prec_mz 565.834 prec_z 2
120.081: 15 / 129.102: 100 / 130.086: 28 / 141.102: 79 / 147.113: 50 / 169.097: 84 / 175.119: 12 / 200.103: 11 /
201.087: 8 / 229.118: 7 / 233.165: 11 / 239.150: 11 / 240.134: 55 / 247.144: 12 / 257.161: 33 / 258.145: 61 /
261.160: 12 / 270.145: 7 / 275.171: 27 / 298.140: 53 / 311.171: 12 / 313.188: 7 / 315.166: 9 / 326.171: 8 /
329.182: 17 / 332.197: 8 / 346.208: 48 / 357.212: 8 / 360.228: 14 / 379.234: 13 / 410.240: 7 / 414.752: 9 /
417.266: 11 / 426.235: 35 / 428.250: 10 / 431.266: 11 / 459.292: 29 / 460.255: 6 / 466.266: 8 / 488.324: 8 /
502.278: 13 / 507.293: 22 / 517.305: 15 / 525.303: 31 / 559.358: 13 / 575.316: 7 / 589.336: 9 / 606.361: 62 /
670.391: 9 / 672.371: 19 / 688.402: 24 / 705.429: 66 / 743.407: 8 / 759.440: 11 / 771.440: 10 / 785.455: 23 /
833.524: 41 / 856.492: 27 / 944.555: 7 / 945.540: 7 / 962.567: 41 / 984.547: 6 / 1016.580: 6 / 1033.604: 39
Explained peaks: 147.113 [y1 +K]; 275.171 [y2 +Q]; 346.208 [y3 +A]; 459.292 [y4 +L]; 606.361 [y5 +F]; 705.429 [y6 +V]; 833.524 [y7 +K]; 417.266 [y7++]; 962.567 [y8 +E]; 1033.604 [y9 +A]; 517.305 [y9++]; 169.097 [b2 +PA]; 298.140 [b3 +E]; 426.235 [b4 +K]; 525.303 [b5 +V]; 672.371 [b6 +F]; 785.455 [b7 +L]; 856.492 [b8 +A]; 984.547 [b9 +Q]; 129.102 [y1-H2O]; 130.086 [y1-NH3]; 257.161 [y2-H2O]; 258.145 [y2-NH3]; 329.182 [y3-NH3]; 589.336 [y5-NH3]; 688.402 [y6-NH3]; 944.555 [y8-H2O]; 945.540 [y8-NH3]; 1016.580 [y9-NH3]; 507.293 [b5-H2O]; 141.102 [a2]; 270.145 [a3]; 200.103 [internal AQ]; 201.087 [internal AE]; 233.165 [internal FL-CO]; 247.144 [internal VF]; 261.160 [internal FL]; 313.188 [internal LAQ]; 332.197 [internal FLA]; 357.212 [internal EKV]; 360.228 [internal VFL]; 428.250 [internal AEKV]; 431.266 [internal VFLA]; 460.255 [internal FLAQ]; 488.324 [internal KVFL]; 120.081 [imm(F)]
Putative peptide: PAEKVFLAQK
Confidence in the match: high, 99%
Could also be: none found
Mods: none | Calculated mass: 1129.6495 Da | Share of listed intensity explained: 85% | Backbone bonds with an ion: 9 of 9 | Precursor neutral mass: 1129.653 Da | Order taken from the database: none

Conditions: Organism(s): Homo sapiens. Conditions of this sample: clinical group: histologically normal; time: fetal; material: heart; extract: basic reversed-phase peptide fractionation; method: basic reversed-phase fractionation, LTQ Orbitrap Elite; fraction: 12. Note that fragmentation was by HCD.